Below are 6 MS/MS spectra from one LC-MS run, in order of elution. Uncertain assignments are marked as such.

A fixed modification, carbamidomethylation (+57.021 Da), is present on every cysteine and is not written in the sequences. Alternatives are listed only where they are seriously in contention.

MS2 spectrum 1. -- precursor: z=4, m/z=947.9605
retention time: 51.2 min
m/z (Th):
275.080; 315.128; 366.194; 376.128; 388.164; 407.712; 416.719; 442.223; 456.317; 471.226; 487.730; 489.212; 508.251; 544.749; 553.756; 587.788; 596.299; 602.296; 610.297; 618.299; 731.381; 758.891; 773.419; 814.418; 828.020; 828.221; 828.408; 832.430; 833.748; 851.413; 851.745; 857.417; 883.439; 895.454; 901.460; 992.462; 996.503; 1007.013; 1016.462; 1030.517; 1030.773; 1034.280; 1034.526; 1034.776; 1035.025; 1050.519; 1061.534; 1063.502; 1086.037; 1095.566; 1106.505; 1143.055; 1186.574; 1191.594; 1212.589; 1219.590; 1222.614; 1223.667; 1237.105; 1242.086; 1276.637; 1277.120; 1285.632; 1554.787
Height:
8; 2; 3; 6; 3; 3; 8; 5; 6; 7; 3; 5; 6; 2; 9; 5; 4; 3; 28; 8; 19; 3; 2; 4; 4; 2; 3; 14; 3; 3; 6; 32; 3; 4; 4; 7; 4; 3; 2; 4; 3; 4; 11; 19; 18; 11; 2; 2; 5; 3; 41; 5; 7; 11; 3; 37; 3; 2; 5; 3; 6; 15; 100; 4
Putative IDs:
1) RNAEFLTCNIPTSNASNNMVTTEKVEN[-17.0265]GQEPVIK, probability 50%
2) RNAEFLTCNIPTSNASNNMVTTEKVENGQ[-17.0265]EPVIK, probability 20%
3) something else, probability 30%
These differ only in where the modification sits.
What each peak is (first sequence):
mz,ion
275.080,internal CN
315.128,internal NAE
366.194,b6^2
376.128,internal TCN
388.164,internal CNI
407.712,b7-H2O^2
416.719,b7^2
456.317,y4
471.226,b4
487.730,b8-H2O^2
489.212,internal LTCN
544.749,b9-H2O^2
553.756,b9^2
610.297,b10^2
618.299,b5
731.381,b6
814.418,b7-H2O
832.430,b7
857.417,y24^3
992.462,b8
996.503,y9
1050.519,y19^2
1086.037,y20^2
1095.566,y10
1106.505,b9
1143.055,y21^2
1186.574,y22^2
1191.594,a10
1219.590,b10
1223.667,y11
1237.105,y23^2
1277.120,y24-NH3^2
1285.632,y24^2
1554.787,y14

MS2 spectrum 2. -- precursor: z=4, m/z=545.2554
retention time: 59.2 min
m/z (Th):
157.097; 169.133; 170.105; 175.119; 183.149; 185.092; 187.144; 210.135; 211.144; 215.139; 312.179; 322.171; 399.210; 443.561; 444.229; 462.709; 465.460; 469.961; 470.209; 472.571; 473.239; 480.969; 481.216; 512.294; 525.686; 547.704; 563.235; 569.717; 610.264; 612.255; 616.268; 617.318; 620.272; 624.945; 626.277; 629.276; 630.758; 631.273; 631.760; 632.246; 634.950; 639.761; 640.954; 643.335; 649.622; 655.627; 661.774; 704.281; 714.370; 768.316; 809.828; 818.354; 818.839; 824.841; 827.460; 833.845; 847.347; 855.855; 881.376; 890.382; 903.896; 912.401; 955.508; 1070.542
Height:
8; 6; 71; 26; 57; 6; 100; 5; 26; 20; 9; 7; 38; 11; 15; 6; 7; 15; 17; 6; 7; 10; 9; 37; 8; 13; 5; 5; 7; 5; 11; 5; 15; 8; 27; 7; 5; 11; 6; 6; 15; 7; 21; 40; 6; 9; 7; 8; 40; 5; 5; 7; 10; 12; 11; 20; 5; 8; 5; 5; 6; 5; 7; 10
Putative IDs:
1) TLPLTGSTFHDQIAMLSHR + an iron(III) ion in place of three protons (+52.911 Da) (site open), probability 90%
What each peak is:
mz,ion
175.119,y1
183.149,internal LP-CO
187.144,a2
211.144,internal LP
215.139,b2
312.179,y2
322.171,y5^2
399.210,y3
444.229,internal QIAM
512.294,y4
612.255,b11^2
630.758,y10^2
643.335,y5
714.370,y6
827.460,y7
955.508,y8

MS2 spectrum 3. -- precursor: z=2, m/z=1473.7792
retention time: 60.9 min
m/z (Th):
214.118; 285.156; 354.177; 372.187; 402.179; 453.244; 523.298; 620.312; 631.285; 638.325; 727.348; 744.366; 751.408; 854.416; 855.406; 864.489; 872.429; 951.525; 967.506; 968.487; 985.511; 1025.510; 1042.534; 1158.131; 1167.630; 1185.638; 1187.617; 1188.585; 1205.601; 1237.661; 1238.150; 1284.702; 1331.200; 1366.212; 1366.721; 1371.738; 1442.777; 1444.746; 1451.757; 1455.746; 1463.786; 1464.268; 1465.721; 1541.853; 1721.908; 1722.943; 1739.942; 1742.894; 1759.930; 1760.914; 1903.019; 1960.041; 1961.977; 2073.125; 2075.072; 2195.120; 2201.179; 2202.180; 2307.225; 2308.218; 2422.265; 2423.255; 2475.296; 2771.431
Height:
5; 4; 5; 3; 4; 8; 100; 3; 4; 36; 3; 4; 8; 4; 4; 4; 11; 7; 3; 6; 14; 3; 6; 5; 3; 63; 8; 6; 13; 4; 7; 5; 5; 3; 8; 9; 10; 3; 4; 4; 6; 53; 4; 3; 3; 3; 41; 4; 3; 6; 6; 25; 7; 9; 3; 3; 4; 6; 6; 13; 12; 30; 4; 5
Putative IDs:
1) NVASVCLQIGYPTVASVPHSIIN[+0.9840]GYKR isolated at M+2, probability 90%
Monoisotopic mass: 2943.5277 Da
Intensity explained: 88%
What each peak is:
mz,ion
214.118,b2
285.156,b3
354.177,b4-H2O
372.187,b4
402.179,internal CLQ
453.244,b5-H2O
523.298,y4
631.285,b6
638.325,y5
727.348,b7-NH3
744.366,b7
751.408,y6
854.416,b8-H2O
855.406,b8-NH3
864.489,y7
872.429,b8
951.525,y8
967.506,b9-H2O
968.487,b9-NH3
985.511,b9
1025.510,b10-NH3
1042.534,b10
1167.630,y10-H2O
1185.638,y10
1188.585,b11-NH3
1205.601,b11
1237.661,y22^2
1284.702,y11
1366.212,y25^2
1366.721,y25^2 M+1
1371.738,y12
1442.777,y13
1463.786,p-H2O^2
1464.268,p-NH3^2
1541.853,y14
1721.908,y16-H2O
1739.942,y16
1742.894,b17-NH3
1903.019,y17
1960.041,y18
2073.125,y19
2201.179,y20
2202.180,y20 M+1
2307.225,b22
2308.218,b22 M+1
2422.265,b23
2423.255,b23 M+1

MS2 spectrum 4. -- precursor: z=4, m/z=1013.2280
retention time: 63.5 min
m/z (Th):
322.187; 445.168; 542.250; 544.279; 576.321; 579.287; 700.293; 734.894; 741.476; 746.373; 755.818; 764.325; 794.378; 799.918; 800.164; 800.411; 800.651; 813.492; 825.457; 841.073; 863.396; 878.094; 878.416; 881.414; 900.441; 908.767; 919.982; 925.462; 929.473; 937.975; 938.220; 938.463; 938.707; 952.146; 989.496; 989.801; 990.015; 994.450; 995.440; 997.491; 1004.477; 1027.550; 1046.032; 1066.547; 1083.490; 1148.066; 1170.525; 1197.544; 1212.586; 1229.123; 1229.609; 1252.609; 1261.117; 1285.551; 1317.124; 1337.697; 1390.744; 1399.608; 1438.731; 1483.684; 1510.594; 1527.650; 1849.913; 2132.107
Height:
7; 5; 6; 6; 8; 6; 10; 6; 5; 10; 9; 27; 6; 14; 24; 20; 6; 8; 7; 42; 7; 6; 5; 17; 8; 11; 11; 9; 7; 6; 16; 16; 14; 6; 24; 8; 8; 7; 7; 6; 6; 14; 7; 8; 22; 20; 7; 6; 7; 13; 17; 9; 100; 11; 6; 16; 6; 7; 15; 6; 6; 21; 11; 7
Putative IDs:
1) ALHGEATNSMASDNQPEGM[+15.9949]ISESLDNLESMMPNKVRK isolated at M+2, probability 65%
2) ALHGEATNSMASDNQPEGMISESLDNLESMM[+15.9949]PNKVRK isolated at M+2, probability 10%
3) ALHGEATNSMASDNQPEGMISESLDNLESM[+15.9949]MPNKVRK isolated at M+2, probability 10%
These differ only in where the modification sits.
What each peak is (first sequence):
mz,ion
322.187,b3
445.168,internal SDNQ
542.250,b11^2
579.287,b6
700.293,b14^2
741.476,y6
755.818,b15-NH3^2
764.325,b15^2
794.378,b8
841.073,y22^3
863.396,b9-H2O
881.414,b9
989.496,y17^2
994.450,b10-H2O
995.440,b10-NH3
1046.032,y18^2
1083.490,b11
1148.066,y20^2
1170.525,b12
1212.586,y21^2
1252.609,y22-NH3^2
1261.117,y22^2
1285.551,b13
1399.608,b14
1527.650,b15

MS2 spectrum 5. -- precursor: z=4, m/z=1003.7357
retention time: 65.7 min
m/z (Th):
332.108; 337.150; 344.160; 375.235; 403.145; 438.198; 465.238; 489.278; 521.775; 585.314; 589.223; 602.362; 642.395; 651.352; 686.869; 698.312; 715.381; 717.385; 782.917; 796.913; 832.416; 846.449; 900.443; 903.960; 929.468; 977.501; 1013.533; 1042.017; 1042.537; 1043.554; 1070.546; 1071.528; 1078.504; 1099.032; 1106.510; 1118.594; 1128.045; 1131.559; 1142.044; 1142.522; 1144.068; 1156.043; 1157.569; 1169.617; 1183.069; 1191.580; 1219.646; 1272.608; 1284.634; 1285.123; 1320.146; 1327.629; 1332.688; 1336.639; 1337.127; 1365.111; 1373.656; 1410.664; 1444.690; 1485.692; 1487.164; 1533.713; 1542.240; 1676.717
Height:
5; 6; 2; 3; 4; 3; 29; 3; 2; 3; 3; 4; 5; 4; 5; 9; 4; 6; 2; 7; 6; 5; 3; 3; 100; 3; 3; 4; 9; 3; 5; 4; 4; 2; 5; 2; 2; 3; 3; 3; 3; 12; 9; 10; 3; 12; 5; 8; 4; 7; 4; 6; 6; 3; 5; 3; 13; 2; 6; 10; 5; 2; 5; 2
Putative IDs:
1) LKPPVHYN[-17.0265]GPSKAGYVDFENGQWATDDIPDDLNSIR, probability 60%
2) something else, probability 40%
What each peak is:
mz,ion
332.108,internal TDD
375.235,y3
403.145,internal ATDD
465.238,y8^2
489.278,y4
521.775,y9^2
602.362,y5
651.352,b12^2
686.869,b13^2
715.381,b14^2
717.385,y6
796.913,b15^2
832.416,y7
846.449,b16^2
903.960,b17^2
929.468,y8
977.501,b18^2
1042.017,b19^2
1099.032,b20^2
1157.569,y10
1183.069,b22-NH3^2
1191.580,b22^2
1272.608,y11
1284.634,b23^2
1320.146,b24^2
1373.656,y12
1444.690,y13
1485.692,b27^2
1533.713,b28-NH3^2
1542.240,b28^2

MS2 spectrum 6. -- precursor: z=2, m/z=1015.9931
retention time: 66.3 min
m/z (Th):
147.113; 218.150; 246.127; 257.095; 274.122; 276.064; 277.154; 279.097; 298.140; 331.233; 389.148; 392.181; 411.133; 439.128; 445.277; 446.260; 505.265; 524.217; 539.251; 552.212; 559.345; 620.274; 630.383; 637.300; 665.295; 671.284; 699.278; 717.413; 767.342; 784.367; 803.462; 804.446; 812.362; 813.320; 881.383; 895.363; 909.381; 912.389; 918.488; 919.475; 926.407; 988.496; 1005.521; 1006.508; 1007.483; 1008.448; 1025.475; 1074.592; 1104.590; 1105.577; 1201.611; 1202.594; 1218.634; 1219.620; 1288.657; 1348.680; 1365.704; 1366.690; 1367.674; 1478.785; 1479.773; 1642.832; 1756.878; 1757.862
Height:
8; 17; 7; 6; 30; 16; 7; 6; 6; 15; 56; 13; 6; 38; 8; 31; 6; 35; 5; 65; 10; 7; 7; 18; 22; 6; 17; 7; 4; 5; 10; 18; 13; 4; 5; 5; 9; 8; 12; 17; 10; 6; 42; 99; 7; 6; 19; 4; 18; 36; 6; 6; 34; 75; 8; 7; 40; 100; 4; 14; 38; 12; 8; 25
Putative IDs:
1) ICDYLFNVSDSSALN[+0.9840]LAK, probability 99%
Monoisotopic mass: 2029.9667 Da
Intensity explained: 77%
What each peak is:
mz,ion
147.113,y1
218.150,y2
246.127,a2
274.122,b2
276.064,internal CD
277.154,internal YL
279.097,internal DY
331.233,y3
389.148,b3
392.181,internal DYL
439.128,internal CDY
446.260,y4
524.217,a4
539.251,internal DYLF
552.212,b4
559.345,y5
630.383,y6
637.300,a5
665.295,b5
717.413,y7
784.367,a6
804.446,y8
812.362,b6
909.381,b7-NH3
919.475,y9
926.407,b7
988.496,y10-H2O
1006.508,y10
1007.483,p-NH3^2
1008.448,b8-NH3
1025.475,b8
1105.577,y11
1201.611,y12-H2O
1202.594,y12-NH3
1219.620,y12
1348.680,y13-H2O
1366.690,y13
1479.773,y14
1642.832,y15
1757.862,y16

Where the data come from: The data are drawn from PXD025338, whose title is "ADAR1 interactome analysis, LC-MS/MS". The sample was prepared from Homo sapiens. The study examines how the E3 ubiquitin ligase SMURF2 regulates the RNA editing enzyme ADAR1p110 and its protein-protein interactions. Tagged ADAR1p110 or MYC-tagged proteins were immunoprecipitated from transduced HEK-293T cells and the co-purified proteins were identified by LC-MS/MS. Sample details: strain: HEK-293T; material: cells. Proteins were digested with trypsin. Instrument and fragmentation method: Q Exactive, HCD.